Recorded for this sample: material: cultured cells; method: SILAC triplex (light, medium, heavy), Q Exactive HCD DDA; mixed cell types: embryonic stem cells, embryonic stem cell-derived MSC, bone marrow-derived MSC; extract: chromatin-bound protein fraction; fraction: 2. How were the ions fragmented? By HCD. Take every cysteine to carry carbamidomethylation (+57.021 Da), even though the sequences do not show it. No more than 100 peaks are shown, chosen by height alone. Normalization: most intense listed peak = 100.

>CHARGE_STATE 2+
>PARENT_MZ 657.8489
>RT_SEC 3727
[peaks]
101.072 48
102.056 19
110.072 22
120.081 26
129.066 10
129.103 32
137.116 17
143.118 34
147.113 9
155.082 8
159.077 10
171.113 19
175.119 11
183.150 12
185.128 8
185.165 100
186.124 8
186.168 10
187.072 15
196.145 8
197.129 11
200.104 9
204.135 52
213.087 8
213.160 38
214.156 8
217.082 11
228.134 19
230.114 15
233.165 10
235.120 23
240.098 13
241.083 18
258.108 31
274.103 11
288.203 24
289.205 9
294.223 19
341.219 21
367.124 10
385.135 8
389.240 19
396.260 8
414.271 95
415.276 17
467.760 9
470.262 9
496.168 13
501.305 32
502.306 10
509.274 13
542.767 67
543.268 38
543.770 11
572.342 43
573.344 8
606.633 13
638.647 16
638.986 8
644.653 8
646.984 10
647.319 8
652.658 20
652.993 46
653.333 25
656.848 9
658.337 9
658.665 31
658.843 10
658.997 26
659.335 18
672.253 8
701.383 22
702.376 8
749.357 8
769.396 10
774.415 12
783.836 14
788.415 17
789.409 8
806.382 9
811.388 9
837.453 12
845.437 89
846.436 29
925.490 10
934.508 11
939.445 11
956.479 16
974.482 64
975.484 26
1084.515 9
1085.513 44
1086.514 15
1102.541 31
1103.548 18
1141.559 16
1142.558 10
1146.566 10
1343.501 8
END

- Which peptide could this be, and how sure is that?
  LVQEGSEASPIGK (prob. 0.99)

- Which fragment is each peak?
  101.07 immonium Q | 102.06 immonium E | 129.10 y1-H2O | 143.12 int IG-CO | 147.11 y1 | 159.08 int AS | 171.11 int IG | 185.17 a2 | 186.12 y2-H2O | 186.17 a2 13C | 187.07 int EG | 204.14 y2 | 213.16 b2 | 217.08 int SE | 228.13 int VQ | 230.11 int QE-CO | 240.10 int QE-H2O | 258.11 int QE | 274.10 int EGS | 341.22 b3 | 396.26 y4-H2O | 414.27 y4 | 415.28 y4 13C | 470.26 b4 | 501.31 y5 | 502.31 y5 13C | 509.27 b5-H2O | 542.77 y11-H2O^2+ | 543.27 y11-H2O^2+ 13C | 543.77 y11-H2O^2+ 13C2 | 572.34 y6 | 573.34 y6 13C | 701.38 y7 | 788.42 y8 | 845.44 y9 | 846.44 y9 13C | 956.48 y10-H2O | 974.48 y10 | 975.48 y10 13C | 1085.51 y11-NH3 | 1086.51 y11-NH3 13C | 1102.54 y11 | 1103.55 y11 13C

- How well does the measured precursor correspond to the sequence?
  Referenced to the computed m/z of 657.8486, the error is +0.4 ppm.

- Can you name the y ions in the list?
  y1, y2, y4, y5, y6, y7, y8, y9, y10 and y11.

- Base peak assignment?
  What appears at m/z 185.165 is a2, namely the first 2 residues (LV), charge 1+, minus CO.